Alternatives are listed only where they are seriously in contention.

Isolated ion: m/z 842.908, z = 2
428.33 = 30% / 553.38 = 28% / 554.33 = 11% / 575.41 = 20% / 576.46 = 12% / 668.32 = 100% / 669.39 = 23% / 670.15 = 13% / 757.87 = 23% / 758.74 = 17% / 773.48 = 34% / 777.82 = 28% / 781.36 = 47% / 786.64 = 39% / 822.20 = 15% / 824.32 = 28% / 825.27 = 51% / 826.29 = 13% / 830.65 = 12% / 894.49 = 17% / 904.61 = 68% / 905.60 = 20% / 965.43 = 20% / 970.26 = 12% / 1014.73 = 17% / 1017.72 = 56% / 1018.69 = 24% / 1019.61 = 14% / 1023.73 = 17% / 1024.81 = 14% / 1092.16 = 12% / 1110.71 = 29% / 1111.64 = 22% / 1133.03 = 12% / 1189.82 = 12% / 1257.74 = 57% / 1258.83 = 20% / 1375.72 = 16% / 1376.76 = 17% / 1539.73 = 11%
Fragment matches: 553.38 [y5] | 668.32 [y6 +D] | 781.36 [y7 +L] | 894.49 [y8 +I] | 1023.73 [y9 +E] | 1110.71 [y10 +S] | 1257.74 [y11 +F] | 757.87 [y14²⁺ +TGV] | 786.64 [y15²⁺ +G] | 428.33 [b5] | 575.41 [b6 +F] | 904.61 [b9 +SEI] | 1017.72 [b10 +L] | 1189.82 [b12 +DG] | 1375.72 [b14 +DA] | 773.48 [b8-H2O] | 554.33 [y5 iso1] | 669.39 [y6 iso1] | 905.60 [b9 iso1] | 1018.69 [b10 iso1] | 1024.81 [y9 iso1] | 1111.64 [y10 iso1] | 1258.83 [y11 iso1] | 1376.76 [b14 iso1]
Candidate: [Acetyl]-AGTGVFSEILDGDAYK, probability 0.99
Elemental formula: C75H113N17O27; Monoisotopic mass: 1683.7992 Da; Explained intensity: 72%; Backbone bonds with an ion: 11 of 15; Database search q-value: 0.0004; Order taken from the database: T3-V5, D13-A14, Y15-K16

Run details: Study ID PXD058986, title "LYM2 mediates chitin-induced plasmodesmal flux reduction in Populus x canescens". The analysed material came from Populus tremula x Populus alba. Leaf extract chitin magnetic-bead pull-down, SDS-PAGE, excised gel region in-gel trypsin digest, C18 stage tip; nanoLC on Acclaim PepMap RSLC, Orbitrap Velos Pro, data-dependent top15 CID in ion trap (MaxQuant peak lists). Sample conditions: strain: INRA 717-1B4; material: leaf; extract: chitin bead affinity pull-down, SDS-PAGE gel slice in-gel tryptic digest. enzyme=trypsin. Spectra were acquired on LTQ Orbitrap Velos. MS2 resolution: low (0.5 m/z tolerance).